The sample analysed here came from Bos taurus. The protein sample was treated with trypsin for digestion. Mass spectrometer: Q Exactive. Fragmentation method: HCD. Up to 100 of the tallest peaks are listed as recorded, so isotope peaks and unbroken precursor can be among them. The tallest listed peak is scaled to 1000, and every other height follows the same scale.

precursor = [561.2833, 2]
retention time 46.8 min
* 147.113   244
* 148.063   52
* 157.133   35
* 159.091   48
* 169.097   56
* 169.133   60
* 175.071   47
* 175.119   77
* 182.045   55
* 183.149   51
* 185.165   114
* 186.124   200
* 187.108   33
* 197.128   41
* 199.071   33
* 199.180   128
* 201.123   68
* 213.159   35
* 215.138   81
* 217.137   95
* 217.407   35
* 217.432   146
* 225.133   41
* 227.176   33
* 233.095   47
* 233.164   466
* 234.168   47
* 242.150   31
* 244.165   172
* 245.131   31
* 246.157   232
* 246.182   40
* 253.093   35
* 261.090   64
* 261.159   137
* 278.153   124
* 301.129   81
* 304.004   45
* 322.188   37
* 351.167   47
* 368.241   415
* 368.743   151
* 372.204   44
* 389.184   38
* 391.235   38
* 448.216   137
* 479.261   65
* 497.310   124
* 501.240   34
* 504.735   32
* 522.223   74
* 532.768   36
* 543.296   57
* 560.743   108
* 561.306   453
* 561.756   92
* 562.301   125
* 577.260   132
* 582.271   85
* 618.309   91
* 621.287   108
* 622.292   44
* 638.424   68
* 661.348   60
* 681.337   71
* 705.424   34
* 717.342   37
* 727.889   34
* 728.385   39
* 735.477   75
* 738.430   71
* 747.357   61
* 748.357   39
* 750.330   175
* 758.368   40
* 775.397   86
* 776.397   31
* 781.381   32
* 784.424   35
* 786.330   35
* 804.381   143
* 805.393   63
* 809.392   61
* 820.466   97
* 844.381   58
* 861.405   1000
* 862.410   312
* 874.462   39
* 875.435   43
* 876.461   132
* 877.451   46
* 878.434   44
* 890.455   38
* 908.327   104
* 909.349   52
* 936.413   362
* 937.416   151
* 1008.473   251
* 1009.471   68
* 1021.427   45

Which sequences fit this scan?
IFGGGLESDAR
Confidence in the match: 0.99

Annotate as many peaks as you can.
175.12 is y1, 233.16 is a2, 234.17 is a2 iso1, 246.16 is y2, 261.16 is b2, 448.22 is y4, 504.74 is y10++, 577.26 is y5, 747.36 is y7, 748.36 is y7 iso1, 804.38 is y8, 844.38 is y9-NH3, 861.41 is y9, 862.41 is y9 iso1, 1008.47 is y10, 1009.47 is y10 iso1

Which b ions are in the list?
b2.

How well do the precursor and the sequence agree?
Taking 561.2829 as the calculated m/z, the error equals +0.7 ppm.

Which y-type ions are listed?
y1, y2, y4, y5, y7, y8, y9 and y10.